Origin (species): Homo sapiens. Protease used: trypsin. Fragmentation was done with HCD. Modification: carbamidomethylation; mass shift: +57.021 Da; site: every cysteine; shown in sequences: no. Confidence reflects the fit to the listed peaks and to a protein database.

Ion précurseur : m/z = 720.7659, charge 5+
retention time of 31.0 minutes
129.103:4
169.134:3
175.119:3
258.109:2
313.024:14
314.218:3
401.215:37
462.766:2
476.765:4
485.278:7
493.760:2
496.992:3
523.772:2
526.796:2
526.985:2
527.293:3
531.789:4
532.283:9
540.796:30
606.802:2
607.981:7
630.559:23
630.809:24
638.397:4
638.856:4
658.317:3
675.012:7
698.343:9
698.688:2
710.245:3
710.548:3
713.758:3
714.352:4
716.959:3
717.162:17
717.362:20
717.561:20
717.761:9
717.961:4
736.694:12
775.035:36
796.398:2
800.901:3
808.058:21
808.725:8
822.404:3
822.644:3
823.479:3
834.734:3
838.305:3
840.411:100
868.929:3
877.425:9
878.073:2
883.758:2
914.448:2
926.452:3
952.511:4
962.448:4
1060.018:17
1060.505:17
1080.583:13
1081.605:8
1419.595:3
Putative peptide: KGKPNIGQEQPVDDAAEVPQREPEKERGDPER with an M+1 precursor
Confidence: fairly high
Other possibilities: none
Modified residues: none
Formula: C150H244N48O55
Bonds covered: 14 of 31
Protein match: Protein OS-9 (OS9, Q13438)
Protein positions: 378-409
Protein's organism: Homo sapiens
Measured neutral mass: 3598.793 Da (M+1 peak)
Fragment ions:
129.103:4 <?>
169.134:3 <?>
175.119:3 <y(1)>
258.109:2 <QE internal>
313.024:14 <?>
314.218:3 <b(3)>
401.215:37 <y(3)>
462.766:2 <?>
476.765:4 <b(9)++>
485.278:7 <?>
493.760:2 <y(8)++>
496.992:3 <?>
523.772:2 <?>
526.796:2 <?>
526.985:2 <?>
527.293:3 <?>
531.789:4 <b(10)-H2O++>
532.283:9 <b(10)-NH3++>
540.796:30 <b(10)++>
606.802:2 <y(10)++>
607.981:7 <y(15)+++>
630.559:23 <?>
630.809:24 <?>
638.397:4 <b(6)>
638.856:4 <b(12)++>
658.317:3 <?>
675.012:7 <?>
698.343:9 <y(18)+++>
698.688:2 <?>
710.245:3 <?>
710.548:3 <?>
713.758:3 <?>
714.352:4 <?>
716.959:3 <prec-H2O^5>
717.162:17 <prec-NH3^5>
717.362:20 <prec-NH3^5 isotope>
717.561:20 <prec-NH3^5 2nd isotope>
717.761:9 <prec-NH3^5 3rd isotope>
717.961:4 <?>
736.694:12 <y(19)+++>
775.035:36 <y(20)+++>
796.398:2 <b(22)+++>
800.901:3 <?>
808.058:21 <y(21)+++>
808.725:8 <?>
822.404:3 <?>
822.644:3 <?>
823.479:3 <b(8)>
834.734:3 <?>
838.305:3 <?>
840.411:100 <y(22)+++>
868.929:3 <?>
877.425:9 <?>
878.073:2 <?>
883.758:2 <?>
914.448:2 <?>
926.452:3 <?>
952.511:4 <b(9)>
962.448:4 <?>
1060.018:17 <?>
1060.505:17 <?>
1080.583:13 <b(10)>
1081.605:8 <?>
1419.595:3 <?>